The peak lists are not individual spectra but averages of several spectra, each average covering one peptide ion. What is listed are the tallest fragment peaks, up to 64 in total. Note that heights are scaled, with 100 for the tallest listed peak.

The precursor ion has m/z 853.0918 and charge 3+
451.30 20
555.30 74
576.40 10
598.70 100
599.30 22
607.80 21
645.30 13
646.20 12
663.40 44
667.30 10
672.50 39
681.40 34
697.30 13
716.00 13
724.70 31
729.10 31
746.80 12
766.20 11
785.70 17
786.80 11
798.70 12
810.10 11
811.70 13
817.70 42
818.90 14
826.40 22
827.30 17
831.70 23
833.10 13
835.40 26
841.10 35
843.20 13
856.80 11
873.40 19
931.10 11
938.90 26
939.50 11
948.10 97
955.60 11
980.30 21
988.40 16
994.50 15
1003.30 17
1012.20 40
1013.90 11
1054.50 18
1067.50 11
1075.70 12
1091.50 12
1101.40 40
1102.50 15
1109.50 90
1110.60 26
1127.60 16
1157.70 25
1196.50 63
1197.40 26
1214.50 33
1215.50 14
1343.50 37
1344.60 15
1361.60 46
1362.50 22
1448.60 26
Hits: {"GSVYQQPIDIIFSPGEEVFFER": "99%"}
PTMs: none
Share of listed intensity explained: 70%
Source protein: Probable peptidyl-prolyl cis-trans isomerase C27F1.06c (SPAC27F1.06c, Q10175)
Protein positions: 87-108
Protein's organism: Schizosaccharomyces pombe
Fragment ions: [(555.30, "y9^2"), (598.70, "b11-H2O^2 or y10^2"), (607.80, "b11^2"), (663.40, "y11-H2O^2 or b6"), (672.50, "y11^2"), (681.40, "b12^2"), (697.30, "y5"), (716.00, "b13-H2O^2"), (724.70, "b13^2"), (729.10, "y12^2"), (826.40, "y6"), (873.40, "b8"), (931.10, "b17^2"), (938.90, "y16-H2O^2"), (948.10, "y16^2"), (980.30, "b18^2"), (988.40, "b9"), (1012.20, "y17^2"), (1101.40, "b10"), (1102.50, "b10 M+1"), (1109.50, "y9"), (1110.60, "y9 M+1"), (1127.60, "b20^2"), (1157.70, "y19^2"), (1196.50, "y10"), (1197.40, "y10 M+1"), (1214.50, "b11"), (1215.50, "b11 M+1"), (1343.50, "y11"), (1344.60, "y11 M+1"), (1361.60, "b12"), (1362.50, "b12 M+1"), (1448.60, "b13")]

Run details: Taxon: Schizosaccharomyces pombe. Acquired with CID fragmentation. Fragment m/z values are accurate only to about 0.5.